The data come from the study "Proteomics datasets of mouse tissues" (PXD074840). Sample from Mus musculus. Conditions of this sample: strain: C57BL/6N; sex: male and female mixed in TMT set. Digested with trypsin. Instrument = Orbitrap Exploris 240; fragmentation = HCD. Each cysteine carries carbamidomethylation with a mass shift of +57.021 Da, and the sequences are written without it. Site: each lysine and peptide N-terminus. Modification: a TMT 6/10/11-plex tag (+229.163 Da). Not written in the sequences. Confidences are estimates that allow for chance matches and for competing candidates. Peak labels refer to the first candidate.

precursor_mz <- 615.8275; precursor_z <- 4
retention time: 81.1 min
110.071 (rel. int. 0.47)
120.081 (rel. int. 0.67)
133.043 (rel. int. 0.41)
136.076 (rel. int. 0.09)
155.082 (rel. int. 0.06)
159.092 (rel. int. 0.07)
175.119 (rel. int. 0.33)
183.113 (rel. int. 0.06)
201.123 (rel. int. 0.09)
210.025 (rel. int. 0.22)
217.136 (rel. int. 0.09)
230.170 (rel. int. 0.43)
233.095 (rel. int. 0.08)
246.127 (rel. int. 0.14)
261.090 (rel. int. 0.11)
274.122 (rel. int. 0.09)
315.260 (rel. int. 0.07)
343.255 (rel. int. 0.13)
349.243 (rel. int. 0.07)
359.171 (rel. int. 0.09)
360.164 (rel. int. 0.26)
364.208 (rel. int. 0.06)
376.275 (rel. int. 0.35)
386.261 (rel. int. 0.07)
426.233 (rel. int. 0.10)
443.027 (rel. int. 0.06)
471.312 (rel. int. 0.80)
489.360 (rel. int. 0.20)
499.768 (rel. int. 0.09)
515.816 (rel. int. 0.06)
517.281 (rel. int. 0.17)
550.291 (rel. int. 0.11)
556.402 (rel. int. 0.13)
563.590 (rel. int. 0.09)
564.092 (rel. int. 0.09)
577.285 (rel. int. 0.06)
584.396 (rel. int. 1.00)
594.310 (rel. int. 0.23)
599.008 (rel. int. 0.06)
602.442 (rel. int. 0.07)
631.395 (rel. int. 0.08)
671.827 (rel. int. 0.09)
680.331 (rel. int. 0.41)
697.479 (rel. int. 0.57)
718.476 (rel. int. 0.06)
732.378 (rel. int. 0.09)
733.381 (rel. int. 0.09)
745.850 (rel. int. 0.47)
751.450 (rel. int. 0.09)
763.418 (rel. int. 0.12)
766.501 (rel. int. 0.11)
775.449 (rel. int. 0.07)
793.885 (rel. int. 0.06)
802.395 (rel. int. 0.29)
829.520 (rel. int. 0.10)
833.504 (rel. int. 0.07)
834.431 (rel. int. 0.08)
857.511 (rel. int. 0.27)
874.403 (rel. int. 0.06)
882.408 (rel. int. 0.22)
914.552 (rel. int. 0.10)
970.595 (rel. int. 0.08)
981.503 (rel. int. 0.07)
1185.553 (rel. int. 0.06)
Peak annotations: 175.119 y1, 594.310 y5, 426.233 y7²⁺, 499.768 y8²⁺, 550.291 y9²⁺, 680.331 y11²⁺, 745.850 y12²⁺, 802.395 y13²⁺, 882.408 y14²⁺, 343.255 b1, 471.312 b2, 584.396 b3, 697.479 b4, 857.511 b5, 970.595 b6, 577.285 y5-NH3, 733.381 y6-NH3, 834.431 y7-NH3, 981.503 y8-NH3, 793.885 y13-NH3²⁺, 315.260 a1, 556.402 a3, 829.520 a5, 233.095 int. MT, 246.127 int. LC-CO, 261.090 int. ME, 274.122 int. LC, 110.071 imm. H, 120.081 imm. F, 133.043 imm. C(cam), 230.170 cleaved tag
Sequence: IQLLCLMEMTFTRPANHR
Match confidence: 99%
Also possible: none
Calculated monoisotopic mass: 2459.2803 Da | Share of listed intensity explained: 71% | Backbone bonds with an ion: 12 of 17 | Source protein: 26S proteasome non-ATPase regulatory subunit 13 (Psmd13, Q9WVJ2)